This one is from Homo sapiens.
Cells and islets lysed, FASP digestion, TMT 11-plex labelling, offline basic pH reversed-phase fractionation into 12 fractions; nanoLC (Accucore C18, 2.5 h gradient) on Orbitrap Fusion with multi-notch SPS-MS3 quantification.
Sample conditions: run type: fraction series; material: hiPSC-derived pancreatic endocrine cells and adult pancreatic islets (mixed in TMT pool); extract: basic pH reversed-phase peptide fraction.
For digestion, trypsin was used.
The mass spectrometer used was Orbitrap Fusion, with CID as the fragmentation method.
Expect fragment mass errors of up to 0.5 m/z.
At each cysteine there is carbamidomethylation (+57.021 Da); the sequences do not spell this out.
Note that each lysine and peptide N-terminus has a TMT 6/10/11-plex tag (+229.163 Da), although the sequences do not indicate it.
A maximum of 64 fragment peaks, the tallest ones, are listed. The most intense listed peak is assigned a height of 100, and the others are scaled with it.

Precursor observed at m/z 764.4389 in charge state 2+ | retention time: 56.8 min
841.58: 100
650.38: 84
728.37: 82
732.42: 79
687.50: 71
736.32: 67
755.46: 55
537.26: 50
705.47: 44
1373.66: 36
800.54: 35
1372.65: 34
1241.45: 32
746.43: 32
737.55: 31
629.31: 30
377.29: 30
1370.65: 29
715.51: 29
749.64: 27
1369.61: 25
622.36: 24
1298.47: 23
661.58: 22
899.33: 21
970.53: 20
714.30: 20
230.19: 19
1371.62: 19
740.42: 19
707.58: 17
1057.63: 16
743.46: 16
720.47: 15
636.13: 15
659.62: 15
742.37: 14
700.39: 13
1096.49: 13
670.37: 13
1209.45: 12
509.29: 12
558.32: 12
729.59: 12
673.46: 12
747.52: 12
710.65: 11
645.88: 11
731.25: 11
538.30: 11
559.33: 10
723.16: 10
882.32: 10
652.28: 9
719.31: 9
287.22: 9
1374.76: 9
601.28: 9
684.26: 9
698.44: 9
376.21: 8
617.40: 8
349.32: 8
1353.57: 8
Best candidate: GPSSAVLPSALGSR (prob. 0.99)
Modified residues: only the fixed ones
Formula: C63[13C]4H115N18[15N]O21
Calculated mass: 1526.8619 Da
Mass error: +0.9 ppm
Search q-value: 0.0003
Protein: Protein phosphatase 1 regulatory subunit 3D (PPP1R3D, O95685)
Protein's organism: Homo sapiens
Neutral mass: 1526.863 Da
Fragment annotation:
841.58: 100 b7
650.38: 84 unassigned
728.37: 82 b6
732.42: 79 unassigned
687.50: 71 y7
736.32: 67 unassigned
755.46: 55 precursor-H2O++
537.26: 50 unassigned
705.47: 44 unassigned
1373.66: 36 unassigned
800.54: 35 y8
1372.65: 34 unassigned
1241.45: 32 y13
746.43: 32 unassigned
737.55: 31 unassigned
629.31: 30 b5
377.29: 30 unassigned
1370.65: 29 unassigned
715.51: 29 unassigned
749.64: 27 unassigned
1369.61: 25 unassigned
622.36: 24 unassigned
1298.47: 23 unassigned
661.58: 22 unassigned
899.33: 21 y9
970.53: 20 y10
714.30: 20 unassigned
230.19: 19 unassigned
1371.62: 19 unassigned
740.42: 19 unassigned
707.58: 17 unassigned
1057.63: 16 y11
743.46: 16 unassigned
720.47: 15 unassigned
636.13: 15 unassigned
659.62: 15 unassigned
742.37: 14 unassigned
700.39: 13 a6
1096.49: 13 b10
670.37: 13 y7-NH3
1209.45: 12 unassigned
509.29: 12 unassigned
558.32: 12 b4
729.59: 12 unassigned
673.46: 12 unassigned
747.52: 12 unassigned
710.65: 11 unassigned
645.88: 11 unassigned
731.25: 11 unassigned
538.30: 11 unassigned
559.33: 10 unassigned
723.16: 10 unassigned
882.32: 10 unassigned
652.28: 9 unassigned
719.31: 9 unassigned
287.22: 9 b1
1374.76: 9 unassigned
601.28: 9 a5
684.26: 9 unassigned
698.44: 9 unassigned
376.21: 8 unassigned
617.40: 8 unassigned
349.32: 8 unassigned
1353.57: 8 b13